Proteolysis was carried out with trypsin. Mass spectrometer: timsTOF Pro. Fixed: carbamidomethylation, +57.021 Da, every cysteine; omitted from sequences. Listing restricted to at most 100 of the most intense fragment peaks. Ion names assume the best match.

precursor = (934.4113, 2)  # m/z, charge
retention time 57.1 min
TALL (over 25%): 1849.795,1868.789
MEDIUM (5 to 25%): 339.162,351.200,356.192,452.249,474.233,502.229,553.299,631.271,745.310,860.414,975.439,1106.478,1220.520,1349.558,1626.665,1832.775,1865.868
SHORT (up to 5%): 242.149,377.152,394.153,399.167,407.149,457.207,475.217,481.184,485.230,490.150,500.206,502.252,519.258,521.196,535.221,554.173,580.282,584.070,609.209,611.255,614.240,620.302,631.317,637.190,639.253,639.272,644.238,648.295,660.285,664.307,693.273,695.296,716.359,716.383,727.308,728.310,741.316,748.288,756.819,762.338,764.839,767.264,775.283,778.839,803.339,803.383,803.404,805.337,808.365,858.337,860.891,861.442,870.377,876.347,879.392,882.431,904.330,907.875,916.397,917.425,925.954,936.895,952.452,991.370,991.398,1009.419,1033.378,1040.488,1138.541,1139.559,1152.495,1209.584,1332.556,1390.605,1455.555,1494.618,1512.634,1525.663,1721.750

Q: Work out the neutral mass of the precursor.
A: Neutral mass = 2 × (m/z − 1.00728) = 1866.808 Da.

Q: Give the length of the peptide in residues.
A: A total of 16 residues.

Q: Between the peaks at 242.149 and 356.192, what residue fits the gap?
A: The separation is 114.043, consistent with asparagine (N) at residue mass 114.043.

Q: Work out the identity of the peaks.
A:
351.20 → y3 +FGK
452.25 → y4 +T
553.30 → y5 +T
716.36 → y6 +Y
803.38 → y7 +S
860.41 → y8 +G
975.44 → y9 +D
1106.48 → y10 +M
1220.52 → y11 +N
1349.56 → y12 +E
1512.63 → y13 +Y
756.82 → y13++
1626.67 → y14 +N
870.38 → y15++ +L
242.15 → b2 +QL
356.19 → b3 +N
519.26 → b4 +Y
648.30 → b5 +E
762.34 → b6 +N
1332.56 → y12-NH3
1494.62 → y13-H2O
805.34 → y14-NH3++
1721.75 → y15-H2O
339.16 → b3-NH3
502.23 → b4-NH3
631.27 → b5-NH3
745.31 → b6-NH3
876.35 → b7-NH3
991.37 → b8-NH3
620.30 → a5
521.20 → int. NYEN

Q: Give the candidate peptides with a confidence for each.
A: QLNYENMDGSYTTFGK
Assignment confidence: very strong, 99%

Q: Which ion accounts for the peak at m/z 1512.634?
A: The peak at m/z 1512.634 belongs to y13, i.e. the last 13 residues (YENMDGSYTTFGK), charge 1+.